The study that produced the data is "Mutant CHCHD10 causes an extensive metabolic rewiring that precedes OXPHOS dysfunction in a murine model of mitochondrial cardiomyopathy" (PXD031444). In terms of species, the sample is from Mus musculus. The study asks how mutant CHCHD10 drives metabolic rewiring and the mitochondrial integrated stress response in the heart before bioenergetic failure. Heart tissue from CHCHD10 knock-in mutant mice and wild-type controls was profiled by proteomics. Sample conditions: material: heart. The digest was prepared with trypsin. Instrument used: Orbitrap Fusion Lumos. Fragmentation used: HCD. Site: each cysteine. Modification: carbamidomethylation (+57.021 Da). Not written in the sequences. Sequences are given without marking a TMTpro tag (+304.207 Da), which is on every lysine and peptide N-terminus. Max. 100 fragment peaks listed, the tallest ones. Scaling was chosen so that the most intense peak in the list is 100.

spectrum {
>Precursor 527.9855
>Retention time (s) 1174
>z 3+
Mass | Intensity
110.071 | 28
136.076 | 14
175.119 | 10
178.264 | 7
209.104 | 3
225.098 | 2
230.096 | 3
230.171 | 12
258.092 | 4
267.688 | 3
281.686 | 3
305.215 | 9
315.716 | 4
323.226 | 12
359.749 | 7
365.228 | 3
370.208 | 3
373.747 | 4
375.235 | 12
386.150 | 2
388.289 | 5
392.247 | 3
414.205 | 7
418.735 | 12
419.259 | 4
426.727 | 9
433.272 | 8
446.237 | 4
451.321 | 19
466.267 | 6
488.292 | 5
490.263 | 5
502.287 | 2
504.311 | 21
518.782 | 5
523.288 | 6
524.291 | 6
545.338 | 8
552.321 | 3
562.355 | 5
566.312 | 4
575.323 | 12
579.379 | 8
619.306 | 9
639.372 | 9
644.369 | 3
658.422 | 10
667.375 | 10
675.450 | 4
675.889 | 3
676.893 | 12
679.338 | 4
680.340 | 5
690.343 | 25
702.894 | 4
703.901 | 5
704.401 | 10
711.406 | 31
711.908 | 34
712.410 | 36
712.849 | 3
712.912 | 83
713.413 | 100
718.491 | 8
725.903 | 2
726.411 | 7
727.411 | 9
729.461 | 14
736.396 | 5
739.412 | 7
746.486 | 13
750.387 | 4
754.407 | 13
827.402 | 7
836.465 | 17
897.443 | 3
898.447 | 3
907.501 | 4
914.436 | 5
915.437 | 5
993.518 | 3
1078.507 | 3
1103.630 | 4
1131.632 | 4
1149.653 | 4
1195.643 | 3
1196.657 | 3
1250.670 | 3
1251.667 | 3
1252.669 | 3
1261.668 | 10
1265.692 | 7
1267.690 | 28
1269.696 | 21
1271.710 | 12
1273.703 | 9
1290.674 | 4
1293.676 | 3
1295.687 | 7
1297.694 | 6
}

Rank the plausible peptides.
RTIAPCQK
Certainty: very high

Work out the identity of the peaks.
  281.686 b2++
  305.215 whole tag
  370.208 y3++
  373.747 b4++
  418.735 y4++
  451.321 y1
  502.287 b6++
  545.338 b2-NH3
  552.321 y7-H2O++
  566.312 b7++
  579.379 y2
  658.422 b3-NH3
  675.450 b3
  718.491 a4
  729.461 b4-NH3
  739.412 y3
  746.486 b4
  836.465 y4
  907.501 y5
  1103.630 y7-H2O
  1131.632 b7
Probable second peptide in the scan: GAAYSHAEDSIR (3+), giving y1 175.119, y3 375.235, b2 433.272, y4 490.263, b3 504.311, y5 619.306, b4 667.375, y6 690.343, b5 754.407, y7 827.402, y8 914.436